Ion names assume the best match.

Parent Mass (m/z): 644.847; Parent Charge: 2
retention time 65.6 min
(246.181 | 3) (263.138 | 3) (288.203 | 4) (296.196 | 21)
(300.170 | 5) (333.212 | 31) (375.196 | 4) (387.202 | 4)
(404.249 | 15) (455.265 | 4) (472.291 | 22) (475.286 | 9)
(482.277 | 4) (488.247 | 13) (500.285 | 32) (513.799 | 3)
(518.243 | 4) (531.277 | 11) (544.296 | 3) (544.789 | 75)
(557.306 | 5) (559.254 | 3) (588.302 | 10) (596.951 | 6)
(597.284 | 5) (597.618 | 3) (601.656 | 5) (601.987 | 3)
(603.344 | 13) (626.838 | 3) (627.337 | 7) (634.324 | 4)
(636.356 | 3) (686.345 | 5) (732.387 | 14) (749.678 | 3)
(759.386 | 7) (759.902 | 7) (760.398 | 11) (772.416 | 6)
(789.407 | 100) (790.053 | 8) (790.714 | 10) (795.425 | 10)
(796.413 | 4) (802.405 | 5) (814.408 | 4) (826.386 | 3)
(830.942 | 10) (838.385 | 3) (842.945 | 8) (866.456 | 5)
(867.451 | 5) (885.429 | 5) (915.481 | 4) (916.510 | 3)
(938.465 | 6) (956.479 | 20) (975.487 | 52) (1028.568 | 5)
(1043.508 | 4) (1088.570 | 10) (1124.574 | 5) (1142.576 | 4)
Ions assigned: 246.18 y2, 333.21 y3, 404.25 y4, 475.29 y5, 603.34 y6, 732.39 y7, 789.41 y8, 975.49 y9, 488.25 y9++, 1088.57 y10, 544.79 y10++, 588.30 y11++, 500.29 b4, 557.31 b5, 686.35 b6, 814.41 b7, 956.48 b9, 1043.51 b10, 1142.58 b11, 296.20 b3-H2O, 482.28 b4-H2O, 938.47 b9-H2O, 1124.57 b11-H2O, 472.29 a4, 300.17 internal LW, 387.20 internal SLW
First choice: LSLWGEQAASVK
Confidence: 0.99
Also possible: none
Modifications: none; Theoretical neutral mass: 1287.6823 Da; Intensity explained: 71%; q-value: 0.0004; Order not shown by the fragments: none

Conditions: Protease used: trypsin. For these measurements the instrument was LTQ Orbitrap Velos and fragmentation was done by CID.